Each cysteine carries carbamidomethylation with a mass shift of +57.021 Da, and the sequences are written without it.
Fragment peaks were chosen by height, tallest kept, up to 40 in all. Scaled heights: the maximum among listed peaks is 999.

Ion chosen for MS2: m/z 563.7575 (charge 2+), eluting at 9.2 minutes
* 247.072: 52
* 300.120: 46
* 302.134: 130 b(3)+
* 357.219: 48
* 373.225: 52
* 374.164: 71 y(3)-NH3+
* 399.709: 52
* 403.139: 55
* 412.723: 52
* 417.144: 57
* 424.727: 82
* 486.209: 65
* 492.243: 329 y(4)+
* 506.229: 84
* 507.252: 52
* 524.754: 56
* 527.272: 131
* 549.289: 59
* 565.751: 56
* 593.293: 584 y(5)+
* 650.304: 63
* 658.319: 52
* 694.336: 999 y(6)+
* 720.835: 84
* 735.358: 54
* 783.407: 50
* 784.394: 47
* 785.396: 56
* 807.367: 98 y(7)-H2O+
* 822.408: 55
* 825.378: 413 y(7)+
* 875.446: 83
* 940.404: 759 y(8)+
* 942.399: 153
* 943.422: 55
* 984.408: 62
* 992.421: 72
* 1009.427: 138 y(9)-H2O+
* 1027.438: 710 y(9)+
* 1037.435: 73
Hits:
1. VSDMTTTSER (confidence 99%)
Modifications: none
Monoisotopic mass: 1125.4972 Da
Mass error: +2.9 ppm
Bonds covered: 6 of 9
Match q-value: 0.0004

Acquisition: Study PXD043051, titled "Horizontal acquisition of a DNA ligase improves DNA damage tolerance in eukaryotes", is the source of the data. Material from Adineta vaga was analysed. Experimental condition: material: whole animal soluble protein extract. Protease for the digest: trypsin. What were the spectra measured on? timsTOF Pro.